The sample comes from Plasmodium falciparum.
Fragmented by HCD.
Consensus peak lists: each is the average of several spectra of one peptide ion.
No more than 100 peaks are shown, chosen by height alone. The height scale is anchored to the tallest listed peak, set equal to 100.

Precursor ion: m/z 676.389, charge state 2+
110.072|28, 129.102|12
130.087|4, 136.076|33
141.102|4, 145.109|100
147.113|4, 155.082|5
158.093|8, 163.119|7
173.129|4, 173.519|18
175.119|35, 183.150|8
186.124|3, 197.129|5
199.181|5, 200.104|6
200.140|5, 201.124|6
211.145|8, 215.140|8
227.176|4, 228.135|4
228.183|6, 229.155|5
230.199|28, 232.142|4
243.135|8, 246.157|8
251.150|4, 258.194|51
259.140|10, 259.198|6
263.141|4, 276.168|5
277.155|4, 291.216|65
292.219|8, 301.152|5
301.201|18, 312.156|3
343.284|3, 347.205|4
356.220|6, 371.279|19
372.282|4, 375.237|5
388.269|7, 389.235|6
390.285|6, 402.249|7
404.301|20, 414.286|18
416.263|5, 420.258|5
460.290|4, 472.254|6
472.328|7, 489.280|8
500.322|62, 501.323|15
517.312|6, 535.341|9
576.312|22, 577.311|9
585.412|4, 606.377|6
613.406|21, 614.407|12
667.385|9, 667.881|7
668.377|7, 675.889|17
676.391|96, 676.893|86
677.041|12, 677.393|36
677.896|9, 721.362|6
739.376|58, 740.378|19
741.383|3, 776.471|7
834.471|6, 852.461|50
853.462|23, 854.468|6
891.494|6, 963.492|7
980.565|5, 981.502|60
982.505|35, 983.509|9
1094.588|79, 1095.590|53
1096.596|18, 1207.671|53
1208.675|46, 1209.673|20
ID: [+144.1021]-IIEIYSNVTR
Posterior probability: 99%
Modified residues: an iTRAQ 4-plex tag on the N-terminus
Formula: C58[13C]3H102N15[15N]O18
Calculated mass: 1350.7629 Da
Intensity explained: 70%
Order taken from the database: none
Peak annotations:
* 136.076 = immonium Y
* 145.109 = intact tag
* 158.093 = y1-NH3
* 173.129 = internal VT-CO
* 175.119 = y1
* 201.124 = internal VT
* 215.140 = internal IE-CO
* 230.199 = a1
* 243.135 = internal IE
* 258.194 = b1
* 259.140 = y2-NH3
* 259.198 = b1 isotope
* 276.168 = y2
* 277.155 = internal IY
* 301.152 = internal SNV
* 343.284 = a2
* 356.220 = internal IEI
* 371.279 = b2
* 372.282 = b2 isotope
* 375.237 = y3
* 472.254 = y4-NH3
* 472.328 = a3
* 489.280 = y4
* 500.322 = b3
* 501.323 = b3 isotope
* 576.312 = y5
* 577.311 = y5 isotope
* 585.412 = a4
* 613.406 = b4
* 614.407 = b4 isotope
* 667.385 = precursor-H2O(2+)
* 667.881 = precursor-H2O(2+) isotope
* 668.377 = precursor-H2O(2+) 2nd isotope
* 676.391 = precursor(2+)
* 676.893 = precursor(2+) isotope
* 677.393 = precursor(2+) 2nd isotope
* 677.896 = precursor(2+) 3rd isotope
* 721.362 = y6-H2O
* 739.376 = y6
* 740.378 = y6 isotope
* 741.383 = y6 2nd isotope
* 776.471 = b5
* 852.461 = y7
* 853.462 = y7 isotope
* 854.468 = y7 2nd isotope
* 963.492 = y8-H2O
* 981.502 = y8
* 982.505 = y8 isotope
* 983.509 = y8 2nd isotope
* 1094.588 = y9
* 1095.590 = y9 isotope
* 1096.596 = y9 2nd isotope